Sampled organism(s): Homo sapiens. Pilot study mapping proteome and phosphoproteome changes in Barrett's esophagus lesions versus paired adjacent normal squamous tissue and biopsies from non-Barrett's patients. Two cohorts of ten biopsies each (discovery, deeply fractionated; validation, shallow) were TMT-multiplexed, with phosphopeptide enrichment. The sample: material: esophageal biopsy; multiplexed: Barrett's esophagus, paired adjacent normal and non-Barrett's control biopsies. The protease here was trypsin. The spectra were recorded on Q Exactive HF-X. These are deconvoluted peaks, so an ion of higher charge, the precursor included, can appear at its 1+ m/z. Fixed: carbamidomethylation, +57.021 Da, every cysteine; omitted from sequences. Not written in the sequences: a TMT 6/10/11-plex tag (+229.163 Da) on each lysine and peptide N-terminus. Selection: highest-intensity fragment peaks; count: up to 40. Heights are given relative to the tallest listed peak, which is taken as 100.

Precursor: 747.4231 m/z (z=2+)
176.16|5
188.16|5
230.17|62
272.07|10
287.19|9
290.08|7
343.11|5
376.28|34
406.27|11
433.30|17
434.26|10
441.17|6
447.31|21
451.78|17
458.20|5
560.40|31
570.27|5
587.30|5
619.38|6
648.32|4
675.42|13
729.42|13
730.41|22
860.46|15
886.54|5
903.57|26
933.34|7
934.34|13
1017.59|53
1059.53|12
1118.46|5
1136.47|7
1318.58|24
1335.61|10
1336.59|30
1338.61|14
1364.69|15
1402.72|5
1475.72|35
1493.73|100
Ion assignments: y1 376.28 | intact tag 230.17
Peptide call: VECSALTQK
Match probability: 0.40
Neutral mass: 1492.832 Da